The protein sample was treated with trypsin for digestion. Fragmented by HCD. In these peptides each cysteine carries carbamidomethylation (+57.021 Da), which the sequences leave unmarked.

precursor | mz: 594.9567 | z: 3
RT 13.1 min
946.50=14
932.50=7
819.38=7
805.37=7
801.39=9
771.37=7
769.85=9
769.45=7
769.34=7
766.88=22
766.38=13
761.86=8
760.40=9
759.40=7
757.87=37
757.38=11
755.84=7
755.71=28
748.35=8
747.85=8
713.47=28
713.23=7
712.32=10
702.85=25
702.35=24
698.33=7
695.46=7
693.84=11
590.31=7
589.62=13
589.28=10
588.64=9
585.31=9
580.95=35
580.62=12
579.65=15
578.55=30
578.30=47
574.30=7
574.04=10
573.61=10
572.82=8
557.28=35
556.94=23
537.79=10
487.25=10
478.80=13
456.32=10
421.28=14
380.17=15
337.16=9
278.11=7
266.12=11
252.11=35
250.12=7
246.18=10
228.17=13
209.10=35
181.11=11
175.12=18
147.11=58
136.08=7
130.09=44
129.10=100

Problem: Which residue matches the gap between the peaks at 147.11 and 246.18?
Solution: Delta = 99.07; match: valine (V) (residue mass 99.07).

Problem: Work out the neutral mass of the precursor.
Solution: Evaluating 3 × (m/z − 1.00728) gives 1781.848 Da.

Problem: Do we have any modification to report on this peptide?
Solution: Yes. What should be reported: carbamylation on the N-terminus.

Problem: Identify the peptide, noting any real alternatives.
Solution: (carb)-AHQCGDDDKTRPLVK - 99%

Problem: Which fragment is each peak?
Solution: y1-H2O = 129.10, y1 = 147.11, y1-NH3 = 130.09, y13-NH3++ = 757.87, y14+++ iso1 = 557.28, b2 = 252.11, y6 = 713.47, y12++ iso1 = 702.85, y12++ = 702.35, y14+++ = 556.94, y13++ iso1 = 766.88, b3 = 380.17, y7++ = 421.28, y13++ = 766.38, precursor-NH3+++ iso1 = 589.62, y8++ = 478.80, y2-H2O = 228.17, y13-H2O++ = 757.38, y12-NH3++ = 693.84, y2 = 246.18, precursor-NH3+++ = 589.28, y4 = 456.32, b13++ iso1 = 769.85, y10-NH3++ = 585.31, y6-H2O = 695.46, b13++ = 769.34